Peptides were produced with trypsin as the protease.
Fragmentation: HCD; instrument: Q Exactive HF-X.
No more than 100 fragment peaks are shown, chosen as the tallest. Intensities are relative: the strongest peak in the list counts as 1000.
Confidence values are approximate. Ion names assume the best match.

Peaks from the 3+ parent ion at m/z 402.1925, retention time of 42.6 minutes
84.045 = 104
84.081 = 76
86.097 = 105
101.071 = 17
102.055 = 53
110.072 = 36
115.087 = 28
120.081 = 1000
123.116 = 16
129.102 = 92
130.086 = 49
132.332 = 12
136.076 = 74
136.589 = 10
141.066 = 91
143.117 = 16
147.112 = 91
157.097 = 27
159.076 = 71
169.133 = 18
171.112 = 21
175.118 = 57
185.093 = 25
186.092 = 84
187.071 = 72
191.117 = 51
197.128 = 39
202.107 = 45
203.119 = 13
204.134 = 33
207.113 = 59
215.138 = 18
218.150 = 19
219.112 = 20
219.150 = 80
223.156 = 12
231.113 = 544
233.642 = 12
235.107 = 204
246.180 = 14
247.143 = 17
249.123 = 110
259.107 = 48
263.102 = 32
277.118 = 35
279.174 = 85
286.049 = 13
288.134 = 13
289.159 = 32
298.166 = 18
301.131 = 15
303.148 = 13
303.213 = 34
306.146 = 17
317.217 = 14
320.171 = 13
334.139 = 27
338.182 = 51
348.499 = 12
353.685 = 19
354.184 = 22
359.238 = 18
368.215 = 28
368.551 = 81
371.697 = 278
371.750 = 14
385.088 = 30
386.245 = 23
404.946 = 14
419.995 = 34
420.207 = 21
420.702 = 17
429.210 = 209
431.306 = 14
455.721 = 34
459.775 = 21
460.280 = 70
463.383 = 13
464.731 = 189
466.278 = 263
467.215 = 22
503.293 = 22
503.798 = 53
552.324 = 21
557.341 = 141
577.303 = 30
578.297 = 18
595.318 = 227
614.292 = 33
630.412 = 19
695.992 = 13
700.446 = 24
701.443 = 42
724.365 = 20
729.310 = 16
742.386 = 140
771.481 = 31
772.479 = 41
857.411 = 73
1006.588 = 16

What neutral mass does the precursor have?
With 1.00728 as the proton mass, (m/z − 1.00728) × 3 = 1203.556 Da.

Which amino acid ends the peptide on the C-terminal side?
That is lysine (K).

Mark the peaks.
m/z 147.112: y1 +K
m/z 303.213: y2 +R
m/z 466.278: y3 +Y
m/z 233.642: y3^2
m/z 595.318: y4 +E
m/z 298.166: y4^2
m/z 742.386: y5 +F
m/z 371.697: y5^2
m/z 857.411: y6 +D
m/z 429.210: y6^2
m/z 464.731: y7^2 +A
m/z 277.118: b2 +EF
m/z 129.102: y1-H2O
m/z 130.086: y1-NH3
m/z 577.303: y4-H2O
m/z 578.297: y4-NH3
m/z 289.159: y4-H2O^2
m/z 420.207: y6-H2O^2
m/z 420.702: y6-NH3^2
m/z 455.721: y7-H2O^2
m/z 259.107: b2-H2O
m/z 102.055: a1
m/z 249.123: a2
m/z 159.076: int AD-CO
m/z 187.071: int AD
m/z 191.117: int FA-CO
m/z 219.112: int FA
m/z 235.107: int DF-CO
m/z 263.102: int DF
m/z 320.171: int YR
m/z 334.139: int FAD
m/z 84.045: imm E-H2O
m/z 84.081: imm K-NH3
m/z 120.081: imm F
m/z 136.076: imm Y

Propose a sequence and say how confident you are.
#1 EFADFEYRK: 99%

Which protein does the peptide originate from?
Protein LSM14 homolog A (Lsm14a, Q8K2F8), residues 448 to 456.